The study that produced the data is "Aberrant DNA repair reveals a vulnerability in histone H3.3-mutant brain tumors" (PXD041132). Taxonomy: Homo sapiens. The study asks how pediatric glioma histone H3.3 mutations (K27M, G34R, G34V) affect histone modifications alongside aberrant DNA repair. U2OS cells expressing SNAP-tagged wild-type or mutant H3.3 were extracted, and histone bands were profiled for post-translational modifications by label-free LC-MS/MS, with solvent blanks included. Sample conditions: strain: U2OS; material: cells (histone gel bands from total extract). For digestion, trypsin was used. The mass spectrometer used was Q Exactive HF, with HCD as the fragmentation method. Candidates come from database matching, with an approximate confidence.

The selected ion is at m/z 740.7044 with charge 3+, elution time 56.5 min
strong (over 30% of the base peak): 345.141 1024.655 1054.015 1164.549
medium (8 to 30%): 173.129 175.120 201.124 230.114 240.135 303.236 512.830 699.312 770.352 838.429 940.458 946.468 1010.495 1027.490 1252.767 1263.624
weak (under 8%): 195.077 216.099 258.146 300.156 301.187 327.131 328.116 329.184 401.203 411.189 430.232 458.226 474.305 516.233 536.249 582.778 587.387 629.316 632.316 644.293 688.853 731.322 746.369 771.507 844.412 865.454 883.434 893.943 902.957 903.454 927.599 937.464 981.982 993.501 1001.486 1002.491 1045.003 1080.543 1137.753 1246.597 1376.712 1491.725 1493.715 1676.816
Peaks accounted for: 173.129 -> a2 | 175.120 -> y1 | 201.124 -> b2 | 216.099 -> int(SGA) | 240.135 -> b3-H2O | 258.146 -> b3 | 300.156 -> int(K[Propionyl]D) | 301.187 -> a4 | 329.184 -> b4 | 345.141 -> int(GASE) | 401.203 -> int(SEK[Propionyl]) | 516.233 -> int(SEK[Propionyl]D) | 536.249 -> y4 | 582.778 -> y10^2 | 632.316 -> y11^2 | 688.853 -> y12^2 | 699.312 -> y5 | 746.369 -> y13^2 | 770.352 -> y6 | 838.429 -> y14^2 | 844.412 -> b8 | 883.434 -> y7 | 893.943 -> y15-H2O^2 | 902.957 -> y15^2 | 903.454 -> y15^2+i | 937.464 -> y16-H2O^2 | 940.458 -> y8 | 946.468 -> y16^2 | 981.982 -> y17^2 | 1001.486 -> y18-H2O^2 | 1010.495 -> y18^2 | 1027.490 -> y9 | 1045.003 -> y19-H2O^2 | 1054.015 -> y19^2 | 1164.549 -> y10 | 1246.597 -> y11-NH3 | 1263.624 -> y11 | 1376.712 -> y12 | 1491.725 -> y13
Candidate: ISGASEK[Propionyl]DIVHSGLAYTMER (90%)
Modified residues: propionylation on K7
Formula: C95H154N26O33S
Calculated monoisotopic mass: 2219.0892 Da
Precursor error: +1.0 ppm
Matched intensity: 64%
Cleavages seen: 17 of 19
Protein match: Glutamate dehydrogenase 1, mitochondrial (GLUD1, P00367)
Residues: 497-516
Organism: Homo sapiens
Order not shown by the fragments: T17-E19